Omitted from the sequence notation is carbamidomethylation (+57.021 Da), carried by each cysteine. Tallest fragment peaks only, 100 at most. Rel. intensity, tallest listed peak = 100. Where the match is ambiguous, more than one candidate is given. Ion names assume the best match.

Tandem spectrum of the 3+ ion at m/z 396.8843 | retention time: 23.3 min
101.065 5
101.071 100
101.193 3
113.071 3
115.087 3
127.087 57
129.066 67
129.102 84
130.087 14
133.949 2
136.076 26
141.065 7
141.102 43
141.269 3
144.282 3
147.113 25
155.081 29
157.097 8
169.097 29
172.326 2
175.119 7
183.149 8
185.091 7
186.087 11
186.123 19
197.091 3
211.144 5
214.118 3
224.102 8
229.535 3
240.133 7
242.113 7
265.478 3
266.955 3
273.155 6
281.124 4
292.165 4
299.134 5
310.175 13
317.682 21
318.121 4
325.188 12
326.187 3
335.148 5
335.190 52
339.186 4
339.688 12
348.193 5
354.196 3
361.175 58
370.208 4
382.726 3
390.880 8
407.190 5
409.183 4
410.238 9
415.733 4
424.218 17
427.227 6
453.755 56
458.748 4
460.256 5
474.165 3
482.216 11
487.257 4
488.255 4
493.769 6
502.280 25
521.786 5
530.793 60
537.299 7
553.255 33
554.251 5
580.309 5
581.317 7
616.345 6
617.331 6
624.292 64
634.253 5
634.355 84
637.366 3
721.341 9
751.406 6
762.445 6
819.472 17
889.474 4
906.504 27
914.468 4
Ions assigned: 147.113 y1, 310.175 y2, 424.218 y3, 537.299 y4, 634.355 y5, 317.682 y5++, 762.445 y6, 819.472 y7, 410.238 y7++, 906.504 y8, 453.755 y8++, 502.280 y9++, 335.190 y9+++, 530.793 y10++, 354.196 y10+++, 129.066 b2, 186.087 b3, 129.102 y1-H2O, 130.087 y1-NH3, 292.165 y2-H2O, 407.190 y3-NH3, 617.331 y5-NH3, 889.474 y8-NH3, 493.769 y9-NH3++, 521.786 y10-H2O++, 409.183 b6-H2O, 101.071 a2, 390.880 parent-H2O+++, 127.087 internal GP-CO, 155.081 internal GP, 157.097 internal PS-CO, 183.149 internal PL-CO, 185.091 internal PS, 186.123 internal GK, 211.144 internal PL, 224.102 internal GPS-H2O, 242.113 internal GPS, 273.155 internal SGK, 299.134 internal GPSG, 325.188 internal PLN, 370.208 internal PSGK, 136.076 immonium Y
Candidate: GAGPSGKPLNYK
How sure: 0.99
Mods: none
Chemical formula: C53H85N15O16
Mass error: +1.0 ppm
Explained intensity: 69%
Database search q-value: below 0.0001

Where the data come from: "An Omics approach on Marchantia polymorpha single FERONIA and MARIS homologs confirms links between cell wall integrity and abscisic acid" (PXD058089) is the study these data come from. This one is from Marchantia polymorpha. Protease for the digest: trypsin. Which instrument and fragmentation? Q Exactive Plus and HCD.